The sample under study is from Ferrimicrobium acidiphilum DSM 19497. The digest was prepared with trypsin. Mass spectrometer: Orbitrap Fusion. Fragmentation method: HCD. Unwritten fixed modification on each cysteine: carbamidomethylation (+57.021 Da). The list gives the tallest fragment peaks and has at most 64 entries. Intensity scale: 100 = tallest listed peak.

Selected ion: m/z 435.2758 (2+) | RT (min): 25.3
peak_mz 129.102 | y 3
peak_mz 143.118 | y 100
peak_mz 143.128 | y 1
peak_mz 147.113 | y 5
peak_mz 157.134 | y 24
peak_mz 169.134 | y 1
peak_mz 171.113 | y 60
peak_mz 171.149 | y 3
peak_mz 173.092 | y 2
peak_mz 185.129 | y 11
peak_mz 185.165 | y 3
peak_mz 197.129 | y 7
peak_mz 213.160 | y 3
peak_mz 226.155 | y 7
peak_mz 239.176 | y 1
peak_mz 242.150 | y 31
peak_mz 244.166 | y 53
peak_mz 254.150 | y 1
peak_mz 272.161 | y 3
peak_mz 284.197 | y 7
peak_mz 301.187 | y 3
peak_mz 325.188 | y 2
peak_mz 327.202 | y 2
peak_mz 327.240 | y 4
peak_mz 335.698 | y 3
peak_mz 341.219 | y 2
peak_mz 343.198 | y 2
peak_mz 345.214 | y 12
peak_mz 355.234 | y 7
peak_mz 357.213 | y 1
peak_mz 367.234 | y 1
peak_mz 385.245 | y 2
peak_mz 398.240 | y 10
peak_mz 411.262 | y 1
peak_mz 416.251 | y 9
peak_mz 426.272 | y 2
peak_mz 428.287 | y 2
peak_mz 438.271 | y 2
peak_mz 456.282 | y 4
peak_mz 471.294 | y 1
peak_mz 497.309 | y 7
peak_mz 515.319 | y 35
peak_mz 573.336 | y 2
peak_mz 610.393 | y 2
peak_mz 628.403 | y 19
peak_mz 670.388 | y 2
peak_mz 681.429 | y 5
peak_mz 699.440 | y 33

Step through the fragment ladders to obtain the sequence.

Precursor: m/z 435.2758; charge: 2+; neutral mass: 868.537 Da.

y series, read from the C-terminus, starting from water plus a proton (19.018):
y1 147.113: +128.095 = K
y2 244.166: +97.053 = P
y3 345.214: +101.048 = T
y4 416.251: +71.037 = A
y5 515.319: +99.068 = V
y6 628.403: +113.084 = L/I
y7 699.440: +71.037 = A
Subtract the last y ion from the whole peptide (MH+): 170.10 = a gap that fits A + V, or G + L/I (order open)

From the N-terminus, the b series, with one proton (1.007) as its origin:
b2 171.113: +170.106 = a gap that fits A + V, or G + L/I (order open)
b3 242.150: +71.037 = A
b4 355.234: +113.084 = L/I

Reading, N- to C-terminus: [170.106]ALVATPK (unresolved stretches are given as masses). I and L are not distinguished.

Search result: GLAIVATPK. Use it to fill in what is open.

GL weighs 170.106, for the gap of 170.106.
The whole peptide comes to 868.538 Da, against 868.537 measured.

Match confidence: 99%
Peaks accounted for: 147.11 (y1); 244.17 (y2); 345.21 (y3); 416.25 (y4); 515.32 (y5); 628.40 (y6); 699.44 (y7); 171.11 (b2); 242.15 (b3); 355.23 (b4); 129.10 (y1-H2O); 226.16 (y2-H2O); 327.20 (y3-H2O); 398.24 (y4-H2O); 497.31 (y5-H2O); 610.39 (y6-H2O); 681.43 (y7-H2O); 341.22 (y7-H2O(2+)); 143.12 (a2); 327.24 (a4); 426.27 (prec-H2O(2+)); 157.13 (int. LA-CO); 173.09 (int. AT); 185.13 (int. LA); 185.17 (int. IV-CO); 213.16 (int. IV); 254.15 (int. VAT-H2O); 272.16 (int. VAT); 284.20 (int. AIV); 385.25 (int. IVAT)